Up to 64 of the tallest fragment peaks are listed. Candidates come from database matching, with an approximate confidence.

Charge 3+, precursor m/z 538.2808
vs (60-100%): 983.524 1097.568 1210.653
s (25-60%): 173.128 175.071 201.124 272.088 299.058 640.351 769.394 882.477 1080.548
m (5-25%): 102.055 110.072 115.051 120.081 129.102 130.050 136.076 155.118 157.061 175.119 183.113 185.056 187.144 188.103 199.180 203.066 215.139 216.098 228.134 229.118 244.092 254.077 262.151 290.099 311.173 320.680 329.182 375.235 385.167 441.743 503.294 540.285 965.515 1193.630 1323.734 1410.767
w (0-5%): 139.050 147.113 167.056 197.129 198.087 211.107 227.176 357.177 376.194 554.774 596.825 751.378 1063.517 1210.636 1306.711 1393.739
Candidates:
1. DSSIINTLEHQLSR	0.99
PTMs: none | Molecular formula: C67H113N21O25 | Intensity explained: 84% | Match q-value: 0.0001 | Source protein: BOS complex subunit ncln (ncln, Q6NZ07) | Organism: Danio rerio | Residues the ladder does not order: D1-S2
Fragment ions: 102.055 Imm-E | 110.072 Imm-H | 173.128 int SI-CO | 175.071 a_2 | 175.119 y_1 | 183.113 int SI-H2O | 185.056 b_2-H2O | 187.144 int TL-CO | 188.103 int NT-CO | 197.129 int TL-H2O | 198.087 int NT-H2O | 199.180 int II-CO | 201.124 int SI | 203.066 b_2 | 215.139 int TL | 216.098 int NT | 227.176 int II | 228.134 int IN | 262.151 y_2 | 272.088 b_3-H2O | 290.099 b_3 | 311.173 int INT-H2O | 320.680 y_5 2+ | 329.182 int INT | 375.235 y_3 | 376.194 y_6-H2O 2+ | 385.167 b_4-H2O | 441.743 y_7 2+ | 503.294 y_4 | 540.285 y_9-H2O 2+ | 596.825 y_10-H2O 2+ | 640.351 y_5 | 751.378 y_6-H2O | 769.394 y_6 | 882.477 y_7 | 965.515 y_8-H2O | 983.524 y_8 | 1080.548 y_9-NH3 | 1097.568 y_9 | 1193.630 y_10-NH3 | 1210.653 y_10 | 1306.711 y_11-NH3 | 1323.734 y_11 | 1393.739 y_12-NH3 | 1410.767 y_12

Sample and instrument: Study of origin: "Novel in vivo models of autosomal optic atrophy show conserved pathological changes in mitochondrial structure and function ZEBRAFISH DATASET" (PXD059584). Biological source: Danio rerio. The study tests how loss of Opa1, the gene behind autosomal optic atrophy, affects mitochondrial proteins in vivo, using zebrafish opa1 crispant larvae. Heads of opa1 crispant and buffer-injected control larvae at about 123 hours post fertilisation were compared by label-free proteomics. Recorded for this sample: material: larval heads. Enzymatic digestion was performed using trypsin. What were the spectra measured on? Q Exactive. Peaks come from MaxQuant's processed lists, in which most multiply charged fragments are given as 1+.